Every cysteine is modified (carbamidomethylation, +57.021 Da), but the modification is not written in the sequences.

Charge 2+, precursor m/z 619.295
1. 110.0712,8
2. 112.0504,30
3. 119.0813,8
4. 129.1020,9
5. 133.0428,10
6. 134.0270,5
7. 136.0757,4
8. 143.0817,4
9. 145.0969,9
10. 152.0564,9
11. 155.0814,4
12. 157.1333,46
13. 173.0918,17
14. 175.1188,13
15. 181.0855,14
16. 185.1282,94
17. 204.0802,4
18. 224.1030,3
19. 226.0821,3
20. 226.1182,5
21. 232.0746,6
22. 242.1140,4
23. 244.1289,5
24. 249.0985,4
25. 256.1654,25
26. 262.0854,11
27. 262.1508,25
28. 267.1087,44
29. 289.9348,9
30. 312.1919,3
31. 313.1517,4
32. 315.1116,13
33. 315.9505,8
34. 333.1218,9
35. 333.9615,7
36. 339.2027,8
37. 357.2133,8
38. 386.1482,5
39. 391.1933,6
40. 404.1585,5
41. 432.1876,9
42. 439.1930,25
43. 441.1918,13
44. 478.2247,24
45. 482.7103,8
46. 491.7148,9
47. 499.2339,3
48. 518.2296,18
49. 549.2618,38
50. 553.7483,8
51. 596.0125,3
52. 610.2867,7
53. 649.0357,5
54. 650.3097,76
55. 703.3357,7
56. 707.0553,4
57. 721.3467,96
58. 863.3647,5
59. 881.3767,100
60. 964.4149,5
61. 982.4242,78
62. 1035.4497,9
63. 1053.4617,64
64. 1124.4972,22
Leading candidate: LAATCATASESR
Chance of being right: 99%
Other candidates: n/a
Modifications: only the fixed ones
Monoisotopic mass: 1236.5769 Da
Backbone bonds with an ion: 11 of 11
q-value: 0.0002
Observed mass: 1236.575 Da
Stretches of unproven order: none
Peak assignments: y1 = 175.1188, y2 = 262.1508, y3 = 391.1933, y4 = 478.2247, y5 = 549.2618, y6 = 650.3097, y7 = 721.3467, y8 = 881.3767, y8^2 = 441.1918, y9 = 982.4242, y9^2 = 491.7148, y10 = 1053.4617, y11 = 1124.4972, b2 = 185.1282, b3 = 256.1654, b4 = 357.2133, y7-18 = 703.3357, y8-18 = 863.3647, y8-18^2 = 432.1876, y9-18 = 964.4149, y9-18^2 = 482.7103, y10-18 = 1035.4497, y10-18^2 = 518.2296, y11-18^2 = 553.7483, b4-18 = 339.2027, b5-18 = 499.2339, a2 = 157.1333, parent-18^2 = 610.2867, internal AA = 143.0817, internal AT-28 = 145.0969, internal AT-18 = 155.0814, internal AT = 173.0918, internal CA-28 = 204.0802, internal AAT-18 = 226.1182, internal CA = 232.0746, internal AAT = 244.1289, internal TC = 262.0854, internal ATC-18 = 315.1116, internal ATC = 333.1218, internal AATC = 404.1585, imm. C(cam) = 133.0428

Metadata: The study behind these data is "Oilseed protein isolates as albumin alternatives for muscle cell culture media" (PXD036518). The study tests bulk oilseed protein isolates from rapeseed, cottonseed and soybean as cheap replacements for recombinant albumin in serum-free media for bovine muscle stem cells. The isolates were characterized by shotgun proteomics to relate their protein composition to their function in culture. Experimental condition: organism: Brassica napus; material: rapeseed protein isolate; extract: alkaline extraction, acid precipitation, soluble at pH 7.2, ultrafiltration 3 kDa. Peptides were generated by digestion with trypsin. The mass spectrometer used was Orbitrap Exploris 480, with HCD as the fragmentation method.